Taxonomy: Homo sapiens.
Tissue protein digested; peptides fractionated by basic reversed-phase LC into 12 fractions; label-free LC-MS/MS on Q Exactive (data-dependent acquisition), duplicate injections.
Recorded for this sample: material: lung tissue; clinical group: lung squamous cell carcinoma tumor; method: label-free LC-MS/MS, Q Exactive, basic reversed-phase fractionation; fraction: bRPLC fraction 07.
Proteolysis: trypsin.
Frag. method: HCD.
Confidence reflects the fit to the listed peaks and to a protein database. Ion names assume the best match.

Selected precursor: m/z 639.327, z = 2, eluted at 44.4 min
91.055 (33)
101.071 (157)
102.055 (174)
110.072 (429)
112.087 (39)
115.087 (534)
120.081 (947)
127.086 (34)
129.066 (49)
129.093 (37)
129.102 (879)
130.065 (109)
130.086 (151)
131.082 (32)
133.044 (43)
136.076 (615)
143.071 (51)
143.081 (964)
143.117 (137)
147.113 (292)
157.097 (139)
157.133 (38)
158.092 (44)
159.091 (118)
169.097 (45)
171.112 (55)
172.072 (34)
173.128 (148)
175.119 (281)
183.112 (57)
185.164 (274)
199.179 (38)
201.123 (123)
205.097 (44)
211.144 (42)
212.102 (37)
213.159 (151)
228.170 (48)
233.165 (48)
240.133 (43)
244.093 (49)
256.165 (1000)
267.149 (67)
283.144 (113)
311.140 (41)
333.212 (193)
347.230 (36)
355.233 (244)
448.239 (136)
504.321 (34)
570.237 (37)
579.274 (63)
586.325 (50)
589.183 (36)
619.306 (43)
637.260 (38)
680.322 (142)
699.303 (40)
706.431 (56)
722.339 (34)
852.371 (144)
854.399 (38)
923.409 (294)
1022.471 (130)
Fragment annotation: [(256.165, "b2"), (143.081, "b1"), (129.102, "y1-H2O"), (115.087, "a1"), (923.409, "y9"), (147.113, "y1"), (185.164, "internal LV-CO"), (355.233, "b3"), (333.212, "y3"), (101.071, "internal AG-CO"), (130.086, "y1-NH3"), (213.159, "internal LV"), (852.371, "y8"), (680.322, "y6"), (143.117, "internal VA-CO"), (448.239, "y4"), (1022.471, "y10"), (579.274, "y5"), (171.112, "internal VA"), (129.066, "internal AG"), (244.093, "internal AGD"), (228.170, "a2")]
Peptide: [Carbamyl]-VLVAGDTMDSVK (confidence 99%)
Modified residues: carbamylation on the N-terminus
Species: Homo sapiens
Precursor neutral mass: 1276.639 Da
Order not shown by the fragments: G5-D6, S10-V11